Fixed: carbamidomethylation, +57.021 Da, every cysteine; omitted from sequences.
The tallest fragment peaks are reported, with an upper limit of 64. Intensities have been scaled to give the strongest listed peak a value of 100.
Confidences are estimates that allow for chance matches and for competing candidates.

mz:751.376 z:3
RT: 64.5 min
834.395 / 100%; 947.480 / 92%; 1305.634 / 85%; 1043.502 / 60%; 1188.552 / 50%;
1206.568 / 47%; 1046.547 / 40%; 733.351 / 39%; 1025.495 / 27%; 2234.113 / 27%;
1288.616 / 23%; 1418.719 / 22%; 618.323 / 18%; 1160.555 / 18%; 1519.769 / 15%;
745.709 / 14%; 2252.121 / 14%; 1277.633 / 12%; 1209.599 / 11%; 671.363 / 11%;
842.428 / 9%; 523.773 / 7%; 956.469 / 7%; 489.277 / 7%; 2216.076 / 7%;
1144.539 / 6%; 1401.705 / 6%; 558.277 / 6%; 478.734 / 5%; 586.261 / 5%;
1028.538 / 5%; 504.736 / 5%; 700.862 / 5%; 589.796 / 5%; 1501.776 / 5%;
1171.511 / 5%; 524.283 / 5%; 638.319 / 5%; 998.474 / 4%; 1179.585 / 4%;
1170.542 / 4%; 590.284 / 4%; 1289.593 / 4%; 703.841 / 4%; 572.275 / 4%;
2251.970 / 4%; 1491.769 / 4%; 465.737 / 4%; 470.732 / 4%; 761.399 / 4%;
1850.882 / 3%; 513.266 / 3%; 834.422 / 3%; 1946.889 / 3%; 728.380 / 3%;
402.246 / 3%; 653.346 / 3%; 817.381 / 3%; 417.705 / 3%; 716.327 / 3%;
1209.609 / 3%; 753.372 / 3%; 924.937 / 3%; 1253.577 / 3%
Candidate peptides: none found

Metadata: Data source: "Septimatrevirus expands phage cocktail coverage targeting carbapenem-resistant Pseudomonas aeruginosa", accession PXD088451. Proteolytic enzyme: trypsin. Source instrument: timsTOF HT.